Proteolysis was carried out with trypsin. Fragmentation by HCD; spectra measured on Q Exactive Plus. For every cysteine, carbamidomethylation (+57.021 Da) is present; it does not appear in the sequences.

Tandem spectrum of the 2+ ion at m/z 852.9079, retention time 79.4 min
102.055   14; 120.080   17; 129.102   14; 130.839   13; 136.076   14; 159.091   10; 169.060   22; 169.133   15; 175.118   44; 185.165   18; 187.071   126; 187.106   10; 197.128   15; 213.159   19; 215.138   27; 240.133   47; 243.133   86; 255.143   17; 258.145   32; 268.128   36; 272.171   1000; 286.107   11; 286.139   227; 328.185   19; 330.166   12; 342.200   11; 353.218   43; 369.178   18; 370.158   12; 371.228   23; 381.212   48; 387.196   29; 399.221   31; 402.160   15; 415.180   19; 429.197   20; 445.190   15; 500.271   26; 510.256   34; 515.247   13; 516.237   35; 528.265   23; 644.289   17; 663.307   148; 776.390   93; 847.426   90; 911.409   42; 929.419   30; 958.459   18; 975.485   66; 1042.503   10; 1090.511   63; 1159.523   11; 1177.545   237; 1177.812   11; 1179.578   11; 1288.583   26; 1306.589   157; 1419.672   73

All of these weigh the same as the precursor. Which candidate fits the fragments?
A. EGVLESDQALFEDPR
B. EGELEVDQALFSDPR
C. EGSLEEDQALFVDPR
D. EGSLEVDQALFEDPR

Candidate A. Number of matched b and y ions: 18 for A, 5 for B, 5 for C and 12 for D.

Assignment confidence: firm
Peak annotations:
- a1, 102.055
- imm. F, 120.080
- b2-H2O, 169.060
- y1, 175.118
- int(VL-CO), 185.165
- b2, 187.071
- int(VL), 213.159
- int(LE-CO), 215.138
- int(LE), 243.133
- y2-NH3, 255.143
- a3, 258.145
- b3-H2O, 268.128
- y2, 272.171
- b3, 286.139
- int(LES), 330.166
- int(VLE), 342.200
- a4, 371.228
- b4-H2O, 381.212
- y3, 387.196
- b4, 399.221
- int(SDQA), 402.160
- int(LESD), 445.190
- a5, 500.271
- b5-H2O, 510.256
- y4, 516.237
- b5, 528.265
- y5, 663.307
- y6, 776.390
- y7, 847.426
- b9-H2O, 911.409
- b9, 929.419
- y8-NH3, 958.459
- y8, 975.485
- b10, 1042.503
- y9, 1090.511
- y10, 1177.545
- y11-H2O, 1288.583
- y11, 1306.589
- y12, 1419.672